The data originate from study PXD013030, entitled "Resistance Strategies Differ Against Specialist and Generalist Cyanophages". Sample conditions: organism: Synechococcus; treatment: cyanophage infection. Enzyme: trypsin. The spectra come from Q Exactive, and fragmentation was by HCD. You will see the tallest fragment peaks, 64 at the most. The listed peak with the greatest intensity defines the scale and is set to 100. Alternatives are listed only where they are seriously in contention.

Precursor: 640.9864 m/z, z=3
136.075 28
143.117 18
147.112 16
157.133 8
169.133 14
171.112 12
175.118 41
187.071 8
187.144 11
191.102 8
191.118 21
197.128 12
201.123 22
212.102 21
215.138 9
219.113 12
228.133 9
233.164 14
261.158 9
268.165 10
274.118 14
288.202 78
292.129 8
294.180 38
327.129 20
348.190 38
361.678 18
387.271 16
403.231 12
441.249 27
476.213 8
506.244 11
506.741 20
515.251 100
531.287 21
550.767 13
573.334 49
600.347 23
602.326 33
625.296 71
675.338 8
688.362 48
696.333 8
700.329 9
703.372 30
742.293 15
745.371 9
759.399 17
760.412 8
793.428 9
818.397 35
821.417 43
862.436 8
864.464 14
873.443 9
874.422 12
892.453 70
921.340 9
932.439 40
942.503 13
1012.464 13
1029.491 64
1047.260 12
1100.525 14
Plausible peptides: {"KEGYFPVAPNDTAQDIR": "confident, 99%"}
Modified residues: none | Calculated monoisotopic mass: 1919.9377 Da | Precursor error: -0.2 ppm | Backbone bonds with an ion: 12 of 16 | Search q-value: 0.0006 | Neutral mass: 1919.937 Da | Cleavage: one end was not made by the enzyme | Order not fixed by the main ion series: K1-F5
Fragment matches:
| m/z | ion |
|---|---|
| 515.251 | y9++ |
| 288.202 | y2+ |
| 625.296 | b5+ |
| 892.453 | b8+ |
| 1029.491 | y9+ |
| 821.417 | b7+ |
| 175.118 | y1+ |
| 932.439 | y8+ |
| 818.397 | y7+ |
| 602.326 | y5+ |
| 703.372 | y6+ |
| 136.075 | imm(Y) |
| 212.102 | int(PN) |
| 531.287 | y4+ |
| 327.129 | int(PND) |
| 506.741 | y9-NH3++ |
| 361.678 | b6++ |
| 143.117 | int(VA-CO) |
| 169.133 | int(PV-CO) |
| 864.464 | a8+ |
| 1100.525 | y10+ |
| 1012.464 | y9-NH3+ |
| 550.767 | y10++ |
| 171.112 | int(VA) |
| 197.128 | int(PV) |
| 403.231 | y3+ |
| 506.244 | y9-H2O++ |
| 268.165 | int(PVA) |
| 187.071 | int(EG) |